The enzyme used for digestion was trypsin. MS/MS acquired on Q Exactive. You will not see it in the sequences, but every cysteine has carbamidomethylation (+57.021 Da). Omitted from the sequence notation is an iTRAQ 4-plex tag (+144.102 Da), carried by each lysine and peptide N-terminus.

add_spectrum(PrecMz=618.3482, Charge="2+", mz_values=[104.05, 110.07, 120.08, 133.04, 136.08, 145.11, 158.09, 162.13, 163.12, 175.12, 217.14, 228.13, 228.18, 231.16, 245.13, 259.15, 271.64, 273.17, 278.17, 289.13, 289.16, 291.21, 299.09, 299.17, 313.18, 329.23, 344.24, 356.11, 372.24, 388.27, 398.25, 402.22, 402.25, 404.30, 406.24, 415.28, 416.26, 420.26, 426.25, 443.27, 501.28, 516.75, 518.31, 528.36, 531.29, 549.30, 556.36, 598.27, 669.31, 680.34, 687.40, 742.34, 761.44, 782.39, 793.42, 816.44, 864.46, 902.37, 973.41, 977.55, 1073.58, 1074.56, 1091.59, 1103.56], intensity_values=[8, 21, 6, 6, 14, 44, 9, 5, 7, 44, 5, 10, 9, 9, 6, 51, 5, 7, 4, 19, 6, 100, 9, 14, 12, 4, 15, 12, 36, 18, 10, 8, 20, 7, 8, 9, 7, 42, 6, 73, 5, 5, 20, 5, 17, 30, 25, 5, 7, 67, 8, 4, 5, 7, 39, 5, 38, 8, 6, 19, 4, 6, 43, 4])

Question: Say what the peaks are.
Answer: 291.21 (y1 +K), 420.26 (y2 +E), 549.30 (y3 +E), 680.34 (y4 +M), 793.42 (y5 +I), 864.46 (y6 +A), 977.55 (y7 +L), 259.15 (b1 +N), 372.24 (b2 +L), 443.27 (b3 +A), 556.36 (b4 +I), 687.40 (b5 +M), 816.44 (b6 +E), 402.25 (y2-H2O), 531.29 (y3-H2O), 426.25 (b3-NH3), 231.16 (a1), 344.24 (a2), 415.28 (a3), 528.36 (a4), 217.14 (internal-IM-CO), 245.13 (internal-IM), 104.05 (immonium M), 145.11 (intact tag)

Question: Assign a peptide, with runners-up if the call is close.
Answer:
1. NLAIMEEK 0.99

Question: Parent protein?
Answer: Cation channel sperm-associated protein 3 (Catsper3, Q80W99), residues 287 to 294.

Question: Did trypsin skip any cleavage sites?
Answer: Zero missed sites.